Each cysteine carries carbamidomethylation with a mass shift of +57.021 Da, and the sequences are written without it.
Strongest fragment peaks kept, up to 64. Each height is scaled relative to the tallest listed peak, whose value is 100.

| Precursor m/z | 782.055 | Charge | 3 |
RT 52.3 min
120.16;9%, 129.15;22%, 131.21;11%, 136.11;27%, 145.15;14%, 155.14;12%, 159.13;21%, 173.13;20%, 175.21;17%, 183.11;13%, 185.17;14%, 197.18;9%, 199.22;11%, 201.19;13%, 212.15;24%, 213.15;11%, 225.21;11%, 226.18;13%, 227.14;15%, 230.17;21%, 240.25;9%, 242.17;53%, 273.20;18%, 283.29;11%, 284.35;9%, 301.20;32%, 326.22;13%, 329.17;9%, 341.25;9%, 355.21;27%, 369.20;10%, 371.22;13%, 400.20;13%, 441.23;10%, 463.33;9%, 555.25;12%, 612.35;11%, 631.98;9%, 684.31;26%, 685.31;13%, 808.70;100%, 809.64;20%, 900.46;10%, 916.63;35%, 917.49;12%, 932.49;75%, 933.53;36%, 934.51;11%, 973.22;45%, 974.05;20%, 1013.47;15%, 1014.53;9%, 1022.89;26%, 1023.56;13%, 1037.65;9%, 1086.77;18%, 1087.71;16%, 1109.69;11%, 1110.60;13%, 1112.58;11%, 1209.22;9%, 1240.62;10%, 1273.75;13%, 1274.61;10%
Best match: ATGAVITDWRPEDPAFWQQR
Match probability: 90%
Also possible: none in contention
Modified residues: none
Chemical formula: C106H154N30O31
Calculated mass: 2343.1396 Da
Intensity explained: 48%
Backbone bonds with an ion: 9 of 19
Protein: Nitrate/nitrite antiporter NarK (narK, P10903)
Protein positions: 10-29
Measured neutral mass: 2343.143 Da
Stretches of unproven order: A1-T2, T7-D8, W9-R10, P11-D13, P14-Q19
Fragment matches: 120.16 (immonium F); 145.15 (a2); 155.14 (b2-H2O); 159.13 (immonium W); 173.13 (b2); 175.21 (y1); 212.15 (b3-H2O); 230.17 (b3); 273.20 (a4); 301.20 (b4); 400.20 (b5); 808.70 (y12++); 916.63 (y14++); 932.49 (y7); 933.53 (y7 isotope); 973.22 (y15++); 1022.89 (y16++); 1086.77 (y18++); 1273.75 (y10); 1274.61 (y10 isotope)

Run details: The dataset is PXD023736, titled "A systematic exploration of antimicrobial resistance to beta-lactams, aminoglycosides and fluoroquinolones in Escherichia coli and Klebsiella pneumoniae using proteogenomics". The sample derives from Escherichia coli. Clinical Escherichia coli and Klebsiella pneumoniae isolates were profiled by whole genome sequencing, broth microdilution susceptibility testing and shotgun proteomics to see which antimicrobial resistance proteins can be detected by LC-MS/MS and explain resistance to beta-lactams, aminoglycosides and fluoroquinolones. Protein abundances, including porins, were compared between resistant and susceptible isolates. Experimental condition: material: cell pellet; medium: Mueller-Hinton II broth; time: overnight culture. Protease used: trypsin. The fragmentation method was HCD, and the measurements were made on Orbitrap Fusion Lumos. Fragments were measured at unit resolution, so match them within 0.5 m/z.